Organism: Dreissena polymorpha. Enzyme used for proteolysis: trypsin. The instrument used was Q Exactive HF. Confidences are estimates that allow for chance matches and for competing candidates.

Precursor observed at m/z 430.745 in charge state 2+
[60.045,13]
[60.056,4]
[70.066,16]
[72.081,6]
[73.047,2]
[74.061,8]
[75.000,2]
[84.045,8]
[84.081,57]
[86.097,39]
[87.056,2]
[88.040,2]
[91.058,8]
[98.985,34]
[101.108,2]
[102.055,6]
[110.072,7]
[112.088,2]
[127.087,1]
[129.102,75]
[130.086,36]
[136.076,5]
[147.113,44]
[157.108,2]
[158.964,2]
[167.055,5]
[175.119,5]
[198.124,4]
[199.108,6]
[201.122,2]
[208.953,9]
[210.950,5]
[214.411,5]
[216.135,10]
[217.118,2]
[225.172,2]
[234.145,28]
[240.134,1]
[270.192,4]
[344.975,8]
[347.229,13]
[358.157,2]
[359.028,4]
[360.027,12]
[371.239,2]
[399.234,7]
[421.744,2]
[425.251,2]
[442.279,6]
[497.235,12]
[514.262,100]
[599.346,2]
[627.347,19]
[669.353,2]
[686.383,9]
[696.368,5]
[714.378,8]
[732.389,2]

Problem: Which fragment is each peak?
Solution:
514.26	b(4)
129.10	y(1)-H2O
84.08	immonium K-NH3
147.11	y(1)
86.10	immonium L/I
130.09	y(1)-NH3
234.15	y(2)
627.35	b(5)
347.23	y(3)
60.05	immonium S
497.24	b(4)-NH3
216.14	y(2)-H2O
686.38	a(6)
84.05	immonium E-H2O
714.38	b(6)
399.23	b(3)
102.06	immonium E
696.37	b(6)-H2O
270.19	b(2)
201.12	internal LS
217.12	y(2)-NH3
101.11	immonium K
88.04	immonium D
371.24	a(3)
421.74	precursor-H2O(2+)
112.09	immonium R-NH3

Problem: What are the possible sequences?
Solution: RLEDLSK
Estimated probability: 95%

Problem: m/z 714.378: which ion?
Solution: m/z 714.378 is identified as b(6), representing the first 6 residues (RLEDLS), charge 1+.

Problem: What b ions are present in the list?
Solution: b2, b3, b4, b5 and b6.